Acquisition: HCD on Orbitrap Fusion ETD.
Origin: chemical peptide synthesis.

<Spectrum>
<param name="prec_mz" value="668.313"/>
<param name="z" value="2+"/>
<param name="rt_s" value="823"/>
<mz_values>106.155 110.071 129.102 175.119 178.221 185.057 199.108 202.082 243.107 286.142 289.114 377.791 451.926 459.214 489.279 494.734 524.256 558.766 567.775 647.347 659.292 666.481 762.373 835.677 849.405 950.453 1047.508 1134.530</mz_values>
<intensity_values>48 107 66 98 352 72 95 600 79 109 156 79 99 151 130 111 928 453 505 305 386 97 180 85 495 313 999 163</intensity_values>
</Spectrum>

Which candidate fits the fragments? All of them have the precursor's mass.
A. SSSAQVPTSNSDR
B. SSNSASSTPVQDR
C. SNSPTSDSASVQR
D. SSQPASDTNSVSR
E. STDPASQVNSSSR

The peptide is SNSPTSDSASVQR (C). b and y ions matched in the spectrum: 1 for A, 4 for B, 12 for C, 1 for D and 1 for E.

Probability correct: 0.99
Peak assignments: y1 175.119; b2-NH3 185.057; int PT 199.108; b2 202.082; int SPT 286.142; b3 289.114; y4 489.279; y10++ 524.256; y11-H2O++ 558.766; y11++ 567.775; y6 647.347; y7 762.373; y8 849.405; y9 950.453; y10 1047.508; y11 1134.530